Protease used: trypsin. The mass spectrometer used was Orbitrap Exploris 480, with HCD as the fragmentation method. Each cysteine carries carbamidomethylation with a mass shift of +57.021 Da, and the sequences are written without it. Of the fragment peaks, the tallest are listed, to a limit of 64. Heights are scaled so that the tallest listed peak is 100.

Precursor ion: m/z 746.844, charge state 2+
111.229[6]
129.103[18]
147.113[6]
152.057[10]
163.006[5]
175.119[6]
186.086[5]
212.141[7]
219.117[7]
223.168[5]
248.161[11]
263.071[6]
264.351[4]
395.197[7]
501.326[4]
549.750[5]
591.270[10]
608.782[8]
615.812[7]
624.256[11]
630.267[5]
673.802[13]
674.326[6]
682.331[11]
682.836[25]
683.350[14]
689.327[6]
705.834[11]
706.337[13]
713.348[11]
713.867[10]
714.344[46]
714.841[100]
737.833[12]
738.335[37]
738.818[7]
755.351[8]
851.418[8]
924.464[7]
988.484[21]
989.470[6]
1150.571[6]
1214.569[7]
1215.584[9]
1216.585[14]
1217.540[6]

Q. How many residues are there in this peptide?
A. Number of residues: 12.

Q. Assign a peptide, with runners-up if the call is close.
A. DM(ox)NKHIDEVM(ox)TK (99%)

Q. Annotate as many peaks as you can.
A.
| m/z | ion |
|---|---|
| 147.11 | y1 |
| 248.16 | y2 |
| 395.20 | y3 |
| 738.34 | y6 |
| 851.42 | y7 |
| 988.48 | y8 |
| 615.81 | y10^2+ |
| 689.33 | y11^2+ |
| 263.07 | b2 |
| 755.35 | b6 |
| 549.75 | b9^2+ |
| 129.10 | y1-H2O |
| 624.26 | b5-H2O |
| 714.84 | prec-CH4SO^2+ |
| 737.83 | prec-H2O^2+ |

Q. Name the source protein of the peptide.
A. Inosine-5'-monophosphate dehydrogenase (guaB, A0A139LT80, Bacteroides intestinalis), residues 148 to 159.